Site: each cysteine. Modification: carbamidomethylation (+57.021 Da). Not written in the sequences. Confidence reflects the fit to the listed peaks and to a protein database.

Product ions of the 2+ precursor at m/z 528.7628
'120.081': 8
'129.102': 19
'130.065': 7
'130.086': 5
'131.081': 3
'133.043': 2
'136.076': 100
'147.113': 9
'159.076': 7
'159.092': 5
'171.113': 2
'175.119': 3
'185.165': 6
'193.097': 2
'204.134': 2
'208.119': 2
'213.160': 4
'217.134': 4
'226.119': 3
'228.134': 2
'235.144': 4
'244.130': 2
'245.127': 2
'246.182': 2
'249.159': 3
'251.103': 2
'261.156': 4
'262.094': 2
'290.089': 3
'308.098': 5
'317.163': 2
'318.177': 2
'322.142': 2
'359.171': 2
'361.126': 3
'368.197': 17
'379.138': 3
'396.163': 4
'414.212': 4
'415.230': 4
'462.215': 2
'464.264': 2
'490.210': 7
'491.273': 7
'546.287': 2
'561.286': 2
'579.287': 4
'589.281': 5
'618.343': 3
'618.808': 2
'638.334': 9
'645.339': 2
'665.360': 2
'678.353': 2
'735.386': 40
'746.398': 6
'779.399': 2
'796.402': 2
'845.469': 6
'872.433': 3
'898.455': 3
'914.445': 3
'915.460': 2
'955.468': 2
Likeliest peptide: TGYPFGGMVK
Reliability: 0.99
Close rivals: none
Formula: C49H73N11O13S
Calculated mass: 1055.5110 Da
Error: +0.0 ppm
Matched intensity: 64%
Cleavages seen: 6 of 9
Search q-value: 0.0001
Measured neutral mass: 1055.511 Da
Order not fixed by the main ion series: F5-M8
Fragment assignments: 120.081 -> immonium F | 129.102 -> y1-H2O+ | 130.086 -> y1-NH3+ | 131.081 -> a2+ | 136.076 -> immonium Y | 147.113 -> y1+ | 159.076 -> b2+ | 217.134 -> int PF-CO | 245.127 -> int PF | 246.182 -> y2+ | 322.142 -> b3+ | 359.171 -> int PFGG | 368.197 -> y7++ | 490.210 -> int PFGGM | 589.281 -> int PFGGMV | 638.334 -> y6+ | 735.386 -> y7+ | 898.455 -> y8+ | 955.468 -> y9+

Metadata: The sample material stems from Dicentrarchus labrax. Recorded for this sample: material: blood serum. Protein digestion was performed with trypsin. Data acquired on Orbitrap Exploris 480.